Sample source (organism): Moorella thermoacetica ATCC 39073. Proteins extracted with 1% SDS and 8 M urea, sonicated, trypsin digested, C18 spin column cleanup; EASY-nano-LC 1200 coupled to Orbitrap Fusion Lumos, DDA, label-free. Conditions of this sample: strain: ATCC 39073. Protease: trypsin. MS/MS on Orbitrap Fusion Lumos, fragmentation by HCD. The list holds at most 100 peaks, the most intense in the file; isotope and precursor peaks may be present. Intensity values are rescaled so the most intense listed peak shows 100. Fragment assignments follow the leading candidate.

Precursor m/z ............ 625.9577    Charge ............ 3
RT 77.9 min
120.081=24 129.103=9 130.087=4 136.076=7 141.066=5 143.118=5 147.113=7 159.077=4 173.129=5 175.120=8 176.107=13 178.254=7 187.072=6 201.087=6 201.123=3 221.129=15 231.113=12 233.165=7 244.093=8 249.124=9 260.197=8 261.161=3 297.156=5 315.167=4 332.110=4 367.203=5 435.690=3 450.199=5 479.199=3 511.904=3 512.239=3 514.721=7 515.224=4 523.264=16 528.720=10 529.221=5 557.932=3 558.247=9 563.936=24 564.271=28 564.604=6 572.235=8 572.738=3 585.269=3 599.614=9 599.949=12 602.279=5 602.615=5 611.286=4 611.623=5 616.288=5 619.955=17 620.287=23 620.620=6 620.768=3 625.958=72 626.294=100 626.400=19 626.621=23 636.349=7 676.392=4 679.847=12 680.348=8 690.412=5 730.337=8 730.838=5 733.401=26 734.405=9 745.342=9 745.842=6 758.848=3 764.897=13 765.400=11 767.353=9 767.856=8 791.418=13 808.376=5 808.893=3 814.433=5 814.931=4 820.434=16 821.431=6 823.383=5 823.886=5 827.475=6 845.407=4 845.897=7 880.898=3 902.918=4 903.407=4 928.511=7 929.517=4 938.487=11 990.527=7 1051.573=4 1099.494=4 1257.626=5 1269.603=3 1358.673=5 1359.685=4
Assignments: F immonium (120.081); a2 (159.077); y1 (175.120); b2 (187.072); b3 (244.093); y6(2+) (367.203); y4 (523.264); y15(3+) (563.936); y15(3+) M+1 (564.271); y15(3+) M+2 (564.604); y16(3+) (602.279); y16(3+) M+1 (602.615); precursor-H2O(3+) (619.955); precursor-NH3(3+) (620.287); precursor-NH3(3+) M+1 (620.620); precursor(3+) (625.958); precursor(3+) M+1 (626.294); y5 (636.349); y6 (733.401); y6 M+1 (734.405); y13-NH3(2+) (758.848); y13(2+) (767.353); y13(2+) M+1 (767.856); y14-NH3(2+) (808.376); y7 (820.434); y7 M+1 (821.431); y15(2+) (845.407); y16(2+) (902.918)
Peptide matches:
1) ADGVFVAQTESPIFNSR with a calcium ion in place of two protons (+37.947 Da) (unlocalised) (confidence 0.90)